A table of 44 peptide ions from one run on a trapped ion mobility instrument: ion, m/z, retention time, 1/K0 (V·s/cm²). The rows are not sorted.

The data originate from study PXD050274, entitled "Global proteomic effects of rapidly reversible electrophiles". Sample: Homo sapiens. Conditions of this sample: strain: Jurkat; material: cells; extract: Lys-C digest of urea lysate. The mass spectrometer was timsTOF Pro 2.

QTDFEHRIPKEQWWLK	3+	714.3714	31.4	0.918
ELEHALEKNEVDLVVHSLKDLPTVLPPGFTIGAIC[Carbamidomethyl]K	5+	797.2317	48.4	1.047
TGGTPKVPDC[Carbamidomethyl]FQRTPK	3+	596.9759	22.4	0.881
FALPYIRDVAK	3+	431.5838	35.2	0.740
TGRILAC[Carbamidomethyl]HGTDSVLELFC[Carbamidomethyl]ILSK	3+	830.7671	46.5	0.949
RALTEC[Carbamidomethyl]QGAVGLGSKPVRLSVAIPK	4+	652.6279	30.2	0.953
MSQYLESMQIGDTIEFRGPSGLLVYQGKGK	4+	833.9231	41.1	1.042
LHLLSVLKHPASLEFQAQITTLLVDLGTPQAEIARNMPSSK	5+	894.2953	50.2	1.112
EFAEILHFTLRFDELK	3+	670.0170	44.2	0.914
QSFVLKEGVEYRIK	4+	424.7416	28.2	0.731
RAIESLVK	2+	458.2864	21.0	0.807
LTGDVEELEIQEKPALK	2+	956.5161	31.0	1.137
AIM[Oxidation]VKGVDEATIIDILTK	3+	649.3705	44.8	0.903
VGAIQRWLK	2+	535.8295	28.6	0.861
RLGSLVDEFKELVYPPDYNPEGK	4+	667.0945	43.6	0.895
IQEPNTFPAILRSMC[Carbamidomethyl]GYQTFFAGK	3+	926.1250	47.3	0.995
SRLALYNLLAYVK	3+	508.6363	44.2	0.776
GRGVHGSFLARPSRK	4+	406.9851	14.8	0.760
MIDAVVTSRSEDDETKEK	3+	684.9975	21.4	0.915
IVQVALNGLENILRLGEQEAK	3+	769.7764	49.1	1.008
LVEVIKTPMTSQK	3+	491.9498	27.6	0.792
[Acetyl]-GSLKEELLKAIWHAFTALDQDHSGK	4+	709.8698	54.3	0.897
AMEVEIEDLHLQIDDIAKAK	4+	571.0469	39.9	0.818
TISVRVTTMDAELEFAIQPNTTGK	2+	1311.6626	40.3	1.265
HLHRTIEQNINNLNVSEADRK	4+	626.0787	22.3	0.875
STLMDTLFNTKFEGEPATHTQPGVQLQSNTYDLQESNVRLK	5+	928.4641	39.9	1.108
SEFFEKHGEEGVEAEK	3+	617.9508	21.6	0.852
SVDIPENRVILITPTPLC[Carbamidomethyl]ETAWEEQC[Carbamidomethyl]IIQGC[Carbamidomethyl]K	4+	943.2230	45.0	1.124
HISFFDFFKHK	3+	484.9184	37.4	0.763
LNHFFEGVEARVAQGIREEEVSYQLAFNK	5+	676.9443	46.2	0.887
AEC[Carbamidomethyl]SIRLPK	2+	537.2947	22.6	0.866
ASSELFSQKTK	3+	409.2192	19.4	0.721
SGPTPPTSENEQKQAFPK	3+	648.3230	21.2	0.869
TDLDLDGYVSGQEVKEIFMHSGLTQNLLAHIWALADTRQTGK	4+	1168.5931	54.7	1.265
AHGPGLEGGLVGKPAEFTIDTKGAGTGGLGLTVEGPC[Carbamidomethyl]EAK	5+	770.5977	35.7	1.054
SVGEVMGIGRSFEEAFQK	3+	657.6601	40.4	0.871
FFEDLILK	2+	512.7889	41.4	0.839
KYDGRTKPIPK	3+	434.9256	12.4	0.740
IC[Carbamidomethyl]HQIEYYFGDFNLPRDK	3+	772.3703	36.7	0.975
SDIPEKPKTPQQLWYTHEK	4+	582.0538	25.5	0.855
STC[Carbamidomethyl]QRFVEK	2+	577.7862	15.6	0.846
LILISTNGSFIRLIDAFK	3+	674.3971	50.7	0.932
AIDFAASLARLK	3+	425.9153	36.9	0.744
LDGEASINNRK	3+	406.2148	15.8	0.719